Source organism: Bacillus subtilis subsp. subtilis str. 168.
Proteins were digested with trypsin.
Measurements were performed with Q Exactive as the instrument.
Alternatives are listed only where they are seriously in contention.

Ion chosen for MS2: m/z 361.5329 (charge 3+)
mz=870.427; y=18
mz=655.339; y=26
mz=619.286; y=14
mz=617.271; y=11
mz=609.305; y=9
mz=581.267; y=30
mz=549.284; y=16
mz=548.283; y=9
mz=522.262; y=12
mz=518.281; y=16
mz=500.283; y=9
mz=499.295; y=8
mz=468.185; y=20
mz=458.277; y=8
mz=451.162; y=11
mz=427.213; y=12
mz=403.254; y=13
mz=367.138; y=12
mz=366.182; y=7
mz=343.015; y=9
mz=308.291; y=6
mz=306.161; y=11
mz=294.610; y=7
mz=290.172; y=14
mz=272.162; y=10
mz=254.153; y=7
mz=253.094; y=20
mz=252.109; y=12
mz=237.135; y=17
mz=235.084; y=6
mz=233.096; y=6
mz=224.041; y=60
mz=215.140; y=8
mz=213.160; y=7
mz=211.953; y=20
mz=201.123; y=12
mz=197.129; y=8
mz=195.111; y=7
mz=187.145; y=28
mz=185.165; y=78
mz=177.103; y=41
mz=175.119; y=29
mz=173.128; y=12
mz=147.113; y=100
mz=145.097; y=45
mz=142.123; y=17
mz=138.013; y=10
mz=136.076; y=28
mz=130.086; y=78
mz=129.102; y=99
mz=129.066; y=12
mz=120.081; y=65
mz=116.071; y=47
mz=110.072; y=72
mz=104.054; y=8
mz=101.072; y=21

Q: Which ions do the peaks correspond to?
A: y1 +K 147.113, y2 +E(me) 290.172, y3 +L 403.254, y4 +D 518.281, y5 +H 655.339, y7 +TN 870.427, b2 +VL 213.160, y1-H2O 129.102, y1-NH3 130.086, y2-H2O 272.162, b5-NH3 548.283, a2 185.165, int NHD 367.138, int TNHD 468.185, immonium H 110.072

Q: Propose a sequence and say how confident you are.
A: VLTNHDLE(me)K
Confidence in the match: 0.90

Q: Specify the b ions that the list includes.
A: b2.

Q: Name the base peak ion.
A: Ion: y1. m/z: 147.113. Corresponds to the last residue (K), charge 1+.